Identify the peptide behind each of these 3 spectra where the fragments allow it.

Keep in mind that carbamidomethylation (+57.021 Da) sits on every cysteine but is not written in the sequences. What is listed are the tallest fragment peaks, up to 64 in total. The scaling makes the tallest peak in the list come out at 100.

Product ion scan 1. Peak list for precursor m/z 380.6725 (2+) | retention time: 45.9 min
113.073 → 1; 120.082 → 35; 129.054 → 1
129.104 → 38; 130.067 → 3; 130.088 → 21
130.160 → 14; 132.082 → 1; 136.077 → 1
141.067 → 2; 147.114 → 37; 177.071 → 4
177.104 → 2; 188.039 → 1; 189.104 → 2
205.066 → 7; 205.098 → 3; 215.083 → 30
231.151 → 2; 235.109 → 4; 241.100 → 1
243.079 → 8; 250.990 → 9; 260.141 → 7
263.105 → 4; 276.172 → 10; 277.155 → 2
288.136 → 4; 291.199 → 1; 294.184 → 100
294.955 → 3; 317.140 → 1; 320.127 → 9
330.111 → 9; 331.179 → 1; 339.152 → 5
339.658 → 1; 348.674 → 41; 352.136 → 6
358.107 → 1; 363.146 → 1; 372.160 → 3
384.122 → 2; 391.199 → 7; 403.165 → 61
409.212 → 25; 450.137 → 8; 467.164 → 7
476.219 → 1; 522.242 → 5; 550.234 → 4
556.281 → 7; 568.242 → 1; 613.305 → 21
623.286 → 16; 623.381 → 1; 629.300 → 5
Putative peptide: M[Oxidation]GFDFK
Confidence: very high
Bond coverage: 5 of 5; Protein match: Baculoviral IAP repeat-containing protein 8 (BIRC8, Q96P09); Order taken from the database: none
Fragment annotation: 120.082 [imm F], 129.104 [y1-H2O], 130.088 [y1-NH3], 141.067 [b2-CH4SO], 147.114 [y1], 177.071 [a2], 177.104 [int. GF-CO], 205.066 [b2], 205.098 [int. GF], 235.109 [int. FD-CO], 263.105 [int. FD], 276.172 [y2-H2O], 277.155 [y2-NH3], 288.136 [b3-CH4SO], 294.184 [y2], 320.127 [int. GFD], 348.674 [precursor-CH4SO²⁺], 352.136 [b3], 372.160 [precursor-NH3²⁺], 391.199 [y3-H2O], 403.165 [b4-CH4SO], 409.212 [y3], 467.164 [b4], 550.234 [b5-CH4SO], 556.281 [y4], 613.305 [y5]

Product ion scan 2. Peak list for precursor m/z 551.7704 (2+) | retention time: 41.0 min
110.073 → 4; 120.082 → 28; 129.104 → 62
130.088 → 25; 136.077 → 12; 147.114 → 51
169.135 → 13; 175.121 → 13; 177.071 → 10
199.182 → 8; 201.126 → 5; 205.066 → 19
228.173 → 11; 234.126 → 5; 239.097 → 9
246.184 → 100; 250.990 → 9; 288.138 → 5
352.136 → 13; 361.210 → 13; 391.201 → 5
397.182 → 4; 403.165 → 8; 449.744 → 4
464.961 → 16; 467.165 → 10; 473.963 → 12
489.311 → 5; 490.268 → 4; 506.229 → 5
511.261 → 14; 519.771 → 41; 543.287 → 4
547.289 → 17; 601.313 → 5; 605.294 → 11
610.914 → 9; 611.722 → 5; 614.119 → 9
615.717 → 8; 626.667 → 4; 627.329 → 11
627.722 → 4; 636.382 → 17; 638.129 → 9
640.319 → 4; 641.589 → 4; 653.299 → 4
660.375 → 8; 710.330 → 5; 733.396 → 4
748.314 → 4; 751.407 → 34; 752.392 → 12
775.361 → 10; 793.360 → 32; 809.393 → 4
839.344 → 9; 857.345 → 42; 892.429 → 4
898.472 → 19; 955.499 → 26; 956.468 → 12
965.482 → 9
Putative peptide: M[Oxidation]GFDFKDVK
Confidence: very high
Bond coverage: 8 of 8; Protein match: Baculoviral IAP repeat-containing protein 8 (BIRC8, Q96P09); Order taken from the database: none
Fragment annotation: 120.082 [imm F], 129.104 [y1-H2O], 130.088 [y1-NH3], 147.114 [y1], 177.071 [a2], 205.066 [b2], 228.173 [y2-H2O], 246.184 [y2], 288.138 [b3-CH4SO], 352.136 [b3], 361.210 [y3], 391.201 [int. DFK], 403.165 [b4-CH4SO], 449.744 [y7²⁺], 467.165 [b4], 489.311 [y4], 490.268 [int. FKDV], 506.229 [int. DFKD], 519.771 [precursor-CH4SO²⁺], 636.382 [y5], 733.396 [y6-H2O], 751.407 [y6], 793.360 [b7-CH4SO], 839.344 [b7-H2O], 892.429 [b8-CH4SO], 898.472 [y7], 955.499 [y8]

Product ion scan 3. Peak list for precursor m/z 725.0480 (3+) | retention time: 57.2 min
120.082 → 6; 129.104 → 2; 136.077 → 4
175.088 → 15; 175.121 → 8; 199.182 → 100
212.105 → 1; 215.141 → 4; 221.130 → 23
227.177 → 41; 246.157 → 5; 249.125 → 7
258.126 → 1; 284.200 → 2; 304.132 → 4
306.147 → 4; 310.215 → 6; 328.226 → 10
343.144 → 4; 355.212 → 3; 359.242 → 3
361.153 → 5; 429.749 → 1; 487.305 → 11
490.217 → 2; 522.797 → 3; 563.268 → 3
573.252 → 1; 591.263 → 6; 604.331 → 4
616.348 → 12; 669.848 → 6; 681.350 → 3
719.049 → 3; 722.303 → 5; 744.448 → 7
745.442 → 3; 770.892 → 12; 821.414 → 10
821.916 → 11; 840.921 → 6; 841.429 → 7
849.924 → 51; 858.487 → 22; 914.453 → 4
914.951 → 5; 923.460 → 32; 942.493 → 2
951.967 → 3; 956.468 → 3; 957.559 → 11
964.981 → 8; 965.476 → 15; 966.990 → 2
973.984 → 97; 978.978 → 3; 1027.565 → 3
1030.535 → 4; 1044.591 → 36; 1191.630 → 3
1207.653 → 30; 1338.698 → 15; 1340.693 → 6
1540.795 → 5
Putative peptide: LITFGTWM[Oxidation]YSVNKEQLAR
Confidence: low
Other candidates: LITFGTW[Oxidation]MYSVNKEQLAR (low)
Positional isomers that this scan does not fully resolve.
Protein match: Baculoviral IAP repeat-containing protein 8 (BIRC8, Q96P09)
Fragment annotation under the best match: 120.082 [imm F], 136.077 [imm Y], 175.121 [y1], 199.182 [a2], 215.141 [int. IT], 221.130 [int. TF-CO], 227.177 [b2], 246.157 [y2], 249.125 [int. TF], 306.147 [int. TFG], 310.215 [b3-H2O], 328.226 [b3], 359.242 [y3], 429.749 [y7²⁺], 487.305 [y4], 522.797 [y9²⁺], 604.331 [y10²⁺], 616.348 [y5], 719.049 [precursor-H2O³⁺], 744.448 [y6], 770.892 [y12²⁺], 821.414 [y13²⁺], 821.916 [y13²⁺ M+1], 840.921 [y14-H2O²⁺], 841.429 [y14-H2O²⁺ M+1], 849.924 [y14²⁺], 858.487 [y7], 914.453 [y15-H2O²⁺], 914.951 [y15-NH3²⁺], 923.460 [y15²⁺], 957.559 [y8], 964.981 [y16-H2O²⁺], 965.476 [y16-NH3²⁺], 973.984 [y16²⁺], 1027.565 [y9-NH3], 1030.535 [y17²⁺], 1044.591 [y9], 1207.653 [y10]

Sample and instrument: Sample from Homo sapiens. The protease here was trypsin. Ions fragmented via HCD.